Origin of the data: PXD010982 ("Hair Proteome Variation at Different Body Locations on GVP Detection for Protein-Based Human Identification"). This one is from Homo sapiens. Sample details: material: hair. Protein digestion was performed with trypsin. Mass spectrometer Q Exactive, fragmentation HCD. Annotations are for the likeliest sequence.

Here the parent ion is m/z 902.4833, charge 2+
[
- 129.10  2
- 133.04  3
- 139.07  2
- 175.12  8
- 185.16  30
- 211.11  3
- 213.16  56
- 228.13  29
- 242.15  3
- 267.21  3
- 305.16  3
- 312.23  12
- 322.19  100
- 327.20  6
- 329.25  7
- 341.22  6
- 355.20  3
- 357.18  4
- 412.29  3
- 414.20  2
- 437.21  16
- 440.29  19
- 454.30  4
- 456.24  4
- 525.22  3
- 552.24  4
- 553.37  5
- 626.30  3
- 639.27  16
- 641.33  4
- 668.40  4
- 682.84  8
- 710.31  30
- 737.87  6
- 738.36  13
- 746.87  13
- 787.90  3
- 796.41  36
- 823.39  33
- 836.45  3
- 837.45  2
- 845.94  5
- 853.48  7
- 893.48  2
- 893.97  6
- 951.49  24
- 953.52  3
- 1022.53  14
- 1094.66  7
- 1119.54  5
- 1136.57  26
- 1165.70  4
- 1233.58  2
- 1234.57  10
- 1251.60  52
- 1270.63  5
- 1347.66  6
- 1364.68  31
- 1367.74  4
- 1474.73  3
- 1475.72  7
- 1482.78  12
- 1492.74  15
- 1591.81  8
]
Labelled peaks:
175.12 → y1
322.19 → y2
437.21 → y3
552.24 → y4
639.27 → y5
710.31 → y6
823.39 → y7
951.49 → y8
1022.53 → y9
1136.57 → y10
1251.60 → y11
626.30 → y11^2
1364.68 → y12
682.84 → y12^2
1492.74 → y13
746.87 → y13^2
1591.81 → y14
796.41 → y14^2
845.94 → y15^2
213.16 → b2
312.23 → b3
440.29 → b4
553.37 → b5
668.40 → b6
853.48 → b8
1094.66 → b10
1165.70 → b11
1367.74 → b13
1482.78 → b14
305.16 → y2-NH3
1119.54 → y10-NH3
1233.58 → y11-H2O
1234.57 → y11-NH3
1347.66 → y12-NH3
1474.73 → y13-H2O
1475.72 → y13-NH3
737.87 → y13-H2O^2
738.36 → y13-NH3^2
787.90 → y14-NH3^2
836.45 → b8-NH3
185.16 → a2
412.29 → a4
893.48 → precursor-H2O^2
893.97 → precursor-NH3^2
228.13 → int. VQ
242.15 → int. QI
327.20 → int. VVQ
341.22 → int. VQI
357.18 → int. QID
414.20 → int. IDNA
456.24 → int. VQID
Peptide candidates:
  LVVQIDNAKLASDDFR	0.99
Mods: none
Chemical formula: C79H130N22O26
Theoretical neutral mass: 1802.9527 Da
Precursor error: -0.3 ppm
Intensity explained: 94%
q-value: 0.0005
Organism: Homo sapiens
Observed mass: 1802.952 Da